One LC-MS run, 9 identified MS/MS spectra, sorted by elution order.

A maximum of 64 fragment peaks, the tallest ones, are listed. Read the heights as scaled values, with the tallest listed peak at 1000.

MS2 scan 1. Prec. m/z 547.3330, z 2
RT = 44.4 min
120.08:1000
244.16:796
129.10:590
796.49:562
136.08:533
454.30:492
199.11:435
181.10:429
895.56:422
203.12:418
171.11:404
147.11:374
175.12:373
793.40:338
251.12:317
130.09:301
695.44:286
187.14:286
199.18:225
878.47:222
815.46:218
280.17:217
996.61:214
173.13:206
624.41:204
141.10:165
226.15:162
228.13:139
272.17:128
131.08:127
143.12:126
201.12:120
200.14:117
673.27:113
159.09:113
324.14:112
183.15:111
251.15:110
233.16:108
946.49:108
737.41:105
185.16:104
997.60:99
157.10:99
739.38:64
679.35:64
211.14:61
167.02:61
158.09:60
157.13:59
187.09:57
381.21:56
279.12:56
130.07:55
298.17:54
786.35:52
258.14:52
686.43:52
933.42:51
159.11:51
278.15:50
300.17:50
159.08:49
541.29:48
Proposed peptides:
1. PTVTAGLPLPK (prob. 0.99)
Modified residues: none | Calculated mass: 1092.6543 Da | Matched intensity: 50% | Measured neutral mass: 1092.651 Da
Explained peaks:
mz,ion
129.10,y1-H2O+
130.09,y1-NH3+
147.11,y1+
171.11,a2+
173.13,TV-CO internal
181.10,b2-H2O+
183.15,LP-CO internal
199.11,b2+
201.12,TV internal
211.14,LP internal
226.15,y2-H2O+
244.16,y2+
280.17,b3-H2O+
298.17,b3+
381.21,b4-H2O+
454.30,y4+
624.41,y6+
695.44,y7+
737.41,b8+
796.49,y8+
895.56,y9+
996.61,y10+

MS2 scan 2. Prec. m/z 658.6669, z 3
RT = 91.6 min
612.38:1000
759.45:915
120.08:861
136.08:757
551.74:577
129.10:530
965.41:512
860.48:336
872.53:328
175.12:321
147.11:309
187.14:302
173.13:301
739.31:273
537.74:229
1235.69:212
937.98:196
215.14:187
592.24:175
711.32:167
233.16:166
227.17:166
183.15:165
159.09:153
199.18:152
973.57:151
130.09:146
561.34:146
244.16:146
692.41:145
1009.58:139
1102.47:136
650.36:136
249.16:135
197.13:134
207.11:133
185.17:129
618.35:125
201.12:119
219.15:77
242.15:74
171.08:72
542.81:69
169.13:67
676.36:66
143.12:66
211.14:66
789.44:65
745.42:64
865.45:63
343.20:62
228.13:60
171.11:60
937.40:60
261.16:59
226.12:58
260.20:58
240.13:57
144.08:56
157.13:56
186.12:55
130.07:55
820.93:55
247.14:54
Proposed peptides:
1. (ac)-GYAGSNFPEHIFPALVGR (prob. 0.99)
Modified residues: acetylation on the N-terminus | Calculated mass: 1972.9795 Da | Matched intensity: 54% | Measured neutral mass: 1972.979 Da
Explained peaks:
mz,ion
120.08,imm F
136.08,imm Y
175.12,y1+
233.16,IF-CO internal
261.16,IF internal
551.74,b10++
592.24,b6+
612.38,y6+
618.35,y11++
739.31,b7+
759.45,y7+
820.93,y15++
872.53,y8+
937.40,a9+
937.98,y17++
965.41,b9+
1009.58,y9+
1102.47,b10+
1235.69,y11+

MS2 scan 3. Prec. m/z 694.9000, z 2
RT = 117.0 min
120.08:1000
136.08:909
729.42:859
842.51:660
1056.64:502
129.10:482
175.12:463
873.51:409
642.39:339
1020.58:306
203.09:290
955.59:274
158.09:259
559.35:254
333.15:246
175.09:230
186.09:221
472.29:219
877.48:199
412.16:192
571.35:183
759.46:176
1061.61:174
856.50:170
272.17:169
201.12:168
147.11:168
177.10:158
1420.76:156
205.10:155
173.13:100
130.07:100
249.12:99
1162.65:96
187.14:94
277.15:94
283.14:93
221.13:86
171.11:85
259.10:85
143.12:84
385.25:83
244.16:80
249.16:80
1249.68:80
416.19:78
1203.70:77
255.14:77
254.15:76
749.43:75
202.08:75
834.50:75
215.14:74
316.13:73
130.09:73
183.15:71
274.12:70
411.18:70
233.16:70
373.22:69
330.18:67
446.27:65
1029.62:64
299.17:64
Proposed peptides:
1. NAFTLLSAVSLPR (prob. 0.90)
Modified residues: none | Calculated mass: 1387.7823 Da | Matched intensity: 52% | Measured neutral mass: 1387.785 Da
Explained peaks:
mz,ion
120.08,imm F
143.12,AV-CO internal
158.09,a2+
171.11,AV internal
173.13,LS-CO internal
175.12,y1+
186.09,b2+
187.14,TL-CO internal
201.12,LS internal
215.14,TL internal
221.13,FT-CO internal
249.12,FT internal
255.14,y2-NH3+
272.17,y2+
316.13,b3-NH3+
333.15,b3+
385.25,y3+
416.19,b4-H2O+
472.29,y4+
571.35,y5+
642.39,y6+
729.42,y7+
842.51,y8+
955.59,y9+
1056.64,y10+
1203.70,y11+
Apparently also in the isolation window: GFYFNTVLSLAR (2+), giving b2+ 205.10, y4+ 446.27, y5+ 559.35, y7+ 759.46, y8+ 873.51, y9+ 1020.58

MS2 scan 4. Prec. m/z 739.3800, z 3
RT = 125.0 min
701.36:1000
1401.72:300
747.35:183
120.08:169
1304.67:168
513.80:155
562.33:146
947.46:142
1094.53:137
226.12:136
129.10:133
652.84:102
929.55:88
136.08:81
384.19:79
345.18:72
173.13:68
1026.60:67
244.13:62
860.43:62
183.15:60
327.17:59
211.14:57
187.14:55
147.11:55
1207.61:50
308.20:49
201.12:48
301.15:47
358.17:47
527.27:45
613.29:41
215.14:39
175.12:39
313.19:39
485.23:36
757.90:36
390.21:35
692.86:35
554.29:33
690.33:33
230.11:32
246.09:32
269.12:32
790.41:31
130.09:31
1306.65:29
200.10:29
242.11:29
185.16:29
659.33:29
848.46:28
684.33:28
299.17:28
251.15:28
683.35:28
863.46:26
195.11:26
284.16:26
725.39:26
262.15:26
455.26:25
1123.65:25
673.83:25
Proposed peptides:
1. (carb)-SLTGTQALPPLFSLGYHQSR (prob. 0.90)
Modified residues: carbamylation on the N-terminus | Calculated mass: 2215.1386 Da | Matched intensity: 76% | Measured neutral mass: 2215.118 Da
Explained peaks:
mz,ion
120.08,imm F
136.08,imm Y
173.13,SL-CO internal
175.12,y1+
183.15,LP-CO internal
187.14,LT-CO internal
195.11,PP internal
200.10,QA internal
201.12,SL internal
211.14,LP internal
215.14,LT internal
226.12,b2-H2O+
230.11,TQ internal
244.13,b2+
262.15,y2+
301.15,TQA internal
308.20,LPP internal
313.19,QAL internal
327.17,b3-H2O+
345.18,b3+
358.17,GTQA internal
384.19,b4-H2O+
390.21,y3+
455.26,PPLF internal
485.23,b5-H2O+
527.27,y4+
613.29,b6-H2O+
652.84,y11++
684.33,b7-H2O+
690.33,y5+
701.36,y12++
747.35,y6+
757.90,y13++
848.46,y15-H2O++
860.43,y7+
947.46,y8+
1094.53,y9+
1207.61,y10+
1304.67,y11+
1401.72,y12+

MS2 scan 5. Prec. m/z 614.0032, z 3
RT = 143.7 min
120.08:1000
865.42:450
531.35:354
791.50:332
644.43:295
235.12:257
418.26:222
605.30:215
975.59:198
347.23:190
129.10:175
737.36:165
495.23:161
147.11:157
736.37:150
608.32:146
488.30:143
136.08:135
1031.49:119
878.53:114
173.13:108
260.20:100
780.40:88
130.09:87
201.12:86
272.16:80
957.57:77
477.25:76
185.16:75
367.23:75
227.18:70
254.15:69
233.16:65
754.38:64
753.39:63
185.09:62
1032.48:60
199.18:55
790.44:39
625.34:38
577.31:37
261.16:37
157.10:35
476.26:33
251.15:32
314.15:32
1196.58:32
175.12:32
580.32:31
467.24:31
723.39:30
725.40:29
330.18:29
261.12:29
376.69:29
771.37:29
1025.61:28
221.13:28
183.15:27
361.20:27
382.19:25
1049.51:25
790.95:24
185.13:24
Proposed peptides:
1. (carb)-AFPHLQQPSFLLASLK (prob. 0.90)
Modified residues: carbamylation on the N-terminus | Calculated mass: 1839.0043 Da | Matched intensity: 63% | Measured neutral mass: 1838.988 Da
Explained peaks:
mz,ion
120.08,imm F
129.10,y1-H2O+
130.09,y1-NH3+
147.11,y1+
157.10,PS-CO internal
185.09,PS internal
185.13,LA internal
199.18,LL-CO internal
201.12,y4-NH3++
227.18,LL internal
233.16,FL-CO internal
235.12,PH internal
251.15,HL internal
254.15,LAS-H2O internal
260.20,y2+
261.16,FL internal
272.16,LAS internal
347.23,y3+
382.19,FPH internal
418.26,y4+
476.26,PHLQ internal
488.30,y9++
531.35,y5+
644.43,y6+
791.50,y7+
878.53,y8+
957.57,y9-H2O+
975.59,y9+
1032.48,b9-NH3+
1049.51,b9+
1196.58,b10+

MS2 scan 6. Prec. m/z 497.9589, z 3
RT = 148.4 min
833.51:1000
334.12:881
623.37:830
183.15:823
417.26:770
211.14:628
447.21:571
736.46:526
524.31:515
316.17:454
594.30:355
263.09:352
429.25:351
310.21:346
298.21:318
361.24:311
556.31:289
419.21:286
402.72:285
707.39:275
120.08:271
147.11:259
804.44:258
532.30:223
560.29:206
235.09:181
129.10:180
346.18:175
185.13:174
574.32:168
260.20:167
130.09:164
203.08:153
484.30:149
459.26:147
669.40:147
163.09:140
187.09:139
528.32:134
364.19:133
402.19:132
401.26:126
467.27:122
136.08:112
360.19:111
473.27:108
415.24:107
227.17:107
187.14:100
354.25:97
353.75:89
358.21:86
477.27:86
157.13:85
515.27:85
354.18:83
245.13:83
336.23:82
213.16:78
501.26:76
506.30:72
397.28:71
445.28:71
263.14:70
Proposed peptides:
1. MMALLVPLVYTIK (prob. 0.99)
Modified residues: none | Calculated mass: 1490.8605 Da | Matched intensity: 75% | Measured neutral mass: 1490.855 Da
Explained peaks:
mz,ion
129.10,y1-H2O+
130.09,y1-NH3+
136.08,imm Y
147.11,y1+
157.13,AL-CO internal
183.15,PL-CO internal
185.13,AL internal
203.08,MA internal
211.14,PL internal
213.16,LV internal
227.17,LL internal
235.09,a2+
260.20,y2+
263.09,b2+
263.14,VY internal
298.21,ALL internal
310.21,LVP internal
316.17,MAL internal
334.12,b3+
346.18,VYT-H2O internal
361.24,y3+
364.19,VYT internal
397.28,ALLV internal
417.26,y7++
419.21,a4+
429.25,MALL internal
447.21,b4+
473.27,PLVY internal
477.27,LVYT internal
506.30,y4-H2O+
524.31,y4+
532.30,a5+
560.29,b5+
574.32,PLVYT internal
623.37,y5+
736.46,y6+
833.51,y7+

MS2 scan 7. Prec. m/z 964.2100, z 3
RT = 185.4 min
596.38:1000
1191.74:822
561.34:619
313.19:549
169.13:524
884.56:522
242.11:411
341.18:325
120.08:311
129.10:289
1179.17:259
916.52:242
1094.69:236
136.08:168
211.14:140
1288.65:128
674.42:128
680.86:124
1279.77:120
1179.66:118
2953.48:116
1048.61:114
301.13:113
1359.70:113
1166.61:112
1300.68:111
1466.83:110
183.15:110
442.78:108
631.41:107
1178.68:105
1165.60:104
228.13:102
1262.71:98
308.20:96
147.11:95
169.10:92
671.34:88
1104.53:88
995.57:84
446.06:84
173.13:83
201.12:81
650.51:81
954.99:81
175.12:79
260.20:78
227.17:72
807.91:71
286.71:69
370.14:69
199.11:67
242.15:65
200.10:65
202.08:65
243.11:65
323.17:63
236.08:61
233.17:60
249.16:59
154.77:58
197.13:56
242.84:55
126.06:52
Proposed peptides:
1. SGPVPPPPPLGFLGGQNSPPLPILPFGLK (prob. 0.90)
Modified residues: none | Calculated mass: 2889.6157 Da | Matched intensity: 64% | Measured neutral mass: 2889.608 Da
Explained peaks:
mz,ion
120.08,imm F
129.10,y1-H2O+
147.11,y1+
169.13,PV-CO internal
183.15,PL-CO internal
197.13,PV internal
202.08,NS internal
211.14,PL internal
227.17,IL internal
228.13,LGG internal
242.11,b3+
243.11,QN internal
260.20,y2+
308.20,PPL internal
313.19,a4+
341.18,b4+
442.78,y8++
561.34,y5+
596.38,y11++
631.41,PPLPIL internal
674.42,y6+
884.56,y8+
1094.69,y10+
1191.74,y11+

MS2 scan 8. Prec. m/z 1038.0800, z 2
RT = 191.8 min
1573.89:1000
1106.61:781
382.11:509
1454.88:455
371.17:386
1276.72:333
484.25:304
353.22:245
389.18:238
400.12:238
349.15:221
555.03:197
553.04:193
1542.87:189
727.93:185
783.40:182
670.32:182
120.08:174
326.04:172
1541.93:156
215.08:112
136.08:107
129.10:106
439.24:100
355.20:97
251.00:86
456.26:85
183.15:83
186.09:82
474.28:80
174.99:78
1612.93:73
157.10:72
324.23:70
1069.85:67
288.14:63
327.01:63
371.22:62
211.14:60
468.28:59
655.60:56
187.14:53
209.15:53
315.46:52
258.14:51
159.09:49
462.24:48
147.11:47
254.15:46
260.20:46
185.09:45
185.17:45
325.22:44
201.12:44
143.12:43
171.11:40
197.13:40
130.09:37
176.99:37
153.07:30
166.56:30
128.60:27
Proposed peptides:
1. GVMTLPSIGIPLLLWYSSK (prob. 0.99)
Modified residues: none | Calculated mass: 2074.1537 Da | Matched intensity: 50% | Measured neutral mass: 2074.145 Da
Explained peaks:
mz,ion
129.10,a2+
130.09,y1-NH3+
136.08,imm Y
143.12,IG-CO internal
147.11,y1+
157.10,b2+
159.09,imm W
171.11,IG internal
183.15,LP-CO internal
185.09,PS internal
201.12,SI internal
211.14,LP internal
258.14,SIG internal
288.14,b3+
324.23,IPL internal
355.20,PSIG internal
371.17,b4-H2O+
389.18,b4+
484.25,b5-H2O+
670.32,y5+
783.40,y6+
1106.61,y9+
1276.72,y11+
1573.89,y14+

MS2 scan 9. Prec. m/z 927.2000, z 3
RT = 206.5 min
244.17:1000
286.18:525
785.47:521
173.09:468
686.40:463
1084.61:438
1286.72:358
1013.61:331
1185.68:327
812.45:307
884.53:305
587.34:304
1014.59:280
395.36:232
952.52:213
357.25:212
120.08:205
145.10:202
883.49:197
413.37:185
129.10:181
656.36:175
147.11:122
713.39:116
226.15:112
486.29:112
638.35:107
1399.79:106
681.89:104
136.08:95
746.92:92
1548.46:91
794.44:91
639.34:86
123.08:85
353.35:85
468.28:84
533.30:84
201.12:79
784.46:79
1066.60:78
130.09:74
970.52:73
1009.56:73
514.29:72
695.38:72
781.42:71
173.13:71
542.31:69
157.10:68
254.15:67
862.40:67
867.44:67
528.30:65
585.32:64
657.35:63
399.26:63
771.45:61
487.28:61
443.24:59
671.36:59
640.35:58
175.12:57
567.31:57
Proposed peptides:
1. (ac)-VRTALLDAAGVASLLTTAEVVVTEIPK (prob. 0.99)
Modified residues: acetylation on the N-terminus | Calculated mass: 2778.5743 Da | Matched intensity: 60% | Measured neutral mass: 2778.578 Da
Explained peaks:
mz,ion
129.10,y1-H2O+
130.09,y1-NH3+
145.10,TA-CO internal
147.11,y1+
157.10,GV internal
173.09,TA internal
173.13,SL-CO internal
201.12,SL internal
226.15,y2-H2O+
244.17,y2+
286.18,TAL internal
357.25,y3+
399.26,TALL internal
468.28,y4-H2O+
486.29,y4+
587.34,y5+
681.89,b14-H2O++
686.40,y6+
785.47,y7+
794.44,b7-NH3+
884.53,y8+
1066.60,y10-H2O+
1084.61,y10+
1185.68,y11+
1286.72,y12+
1399.79,y13+

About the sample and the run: The sample under study is from Homo sapiens. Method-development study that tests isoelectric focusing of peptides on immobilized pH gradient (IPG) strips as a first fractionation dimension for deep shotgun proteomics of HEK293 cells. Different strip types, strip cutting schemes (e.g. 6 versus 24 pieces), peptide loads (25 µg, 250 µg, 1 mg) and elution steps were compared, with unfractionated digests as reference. Conditions of this sample: run type: fraction series; strain: HEK293; material: cells; dose: 1 mg peptide; fraction: 06. Fragmentation type: HCD.